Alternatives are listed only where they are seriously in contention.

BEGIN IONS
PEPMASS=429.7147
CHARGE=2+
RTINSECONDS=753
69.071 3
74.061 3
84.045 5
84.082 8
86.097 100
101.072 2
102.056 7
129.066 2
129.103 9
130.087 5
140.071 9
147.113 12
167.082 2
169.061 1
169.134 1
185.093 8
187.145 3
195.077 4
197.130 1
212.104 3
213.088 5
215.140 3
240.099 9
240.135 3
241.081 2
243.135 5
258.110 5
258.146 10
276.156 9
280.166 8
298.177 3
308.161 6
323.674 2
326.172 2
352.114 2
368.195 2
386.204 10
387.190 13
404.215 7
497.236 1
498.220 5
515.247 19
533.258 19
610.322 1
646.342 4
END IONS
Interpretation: PDLEEQK
Match confidence: possible
Observed mass: 857.415 Da
Annotation:
* 84.045 = immonium E-H2O
* 84.082 = immonium K-NH3
* 86.097 = immonium L/I
* 101.072 = immonium Q
* 102.056 = immonium E
* 129.103 = y1-H2O
* 130.087 = y1-NH3
* 147.113 = y1
* 185.093 = a2
* 195.077 = b2-H2O
* 213.088 = b2
* 215.140 = internal-LE-CO
* 240.099 = internal-EQ-H2O
* 243.135 = internal-LE
* 258.110 = internal-EQ
* 258.146 = y2-NH3
* 298.177 = a3
* 308.161 = b3-H2O
* 323.674 = y5 2+
* 326.172 = b3
* 386.204 = y3-H2O
* 387.190 = y3-NH3
* 404.215 = y3
* 515.247 = y4-H2O
* 533.258 = y4
* 646.342 = y5

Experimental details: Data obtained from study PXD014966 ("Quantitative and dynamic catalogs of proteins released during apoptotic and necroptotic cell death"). The sample derives from Homo sapiens. Sample details: time: 3 h; method: label-free. The peptides result from digestion with trypsin. Dissociation method: HCD.